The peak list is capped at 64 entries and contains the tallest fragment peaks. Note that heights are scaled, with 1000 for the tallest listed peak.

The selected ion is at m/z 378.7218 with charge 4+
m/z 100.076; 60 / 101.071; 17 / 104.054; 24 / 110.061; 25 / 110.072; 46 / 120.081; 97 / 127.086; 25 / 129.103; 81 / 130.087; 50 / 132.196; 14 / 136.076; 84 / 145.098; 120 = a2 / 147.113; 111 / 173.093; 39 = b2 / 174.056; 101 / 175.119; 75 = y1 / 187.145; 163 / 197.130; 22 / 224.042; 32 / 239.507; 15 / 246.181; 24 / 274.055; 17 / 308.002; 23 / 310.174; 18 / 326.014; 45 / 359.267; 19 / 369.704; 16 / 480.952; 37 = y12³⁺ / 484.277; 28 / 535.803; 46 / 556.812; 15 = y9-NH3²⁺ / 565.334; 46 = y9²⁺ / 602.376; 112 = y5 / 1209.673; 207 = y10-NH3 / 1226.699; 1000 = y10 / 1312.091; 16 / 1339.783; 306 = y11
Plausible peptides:
1. ATLPERLEASLRR | 99%
Molecular formula: C64H114N22O20 | Error: +0.1 ppm | Intensity explained: 62% | Backbone bonds with an ion: 6 of 12 | Source protein: Uncharacterized protein YueH (yueH, O32093) | Protein positions: 49-61 | Organism: Bacillus subtilis

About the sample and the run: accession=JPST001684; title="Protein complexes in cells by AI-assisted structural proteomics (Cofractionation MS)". In terms of species, the sample is from Bacillus subtilis subsp. subtilis str. 168. Experimental condition: strain: 168. The peptides result from digestion with trypsin. The instrument used was Q Exactive.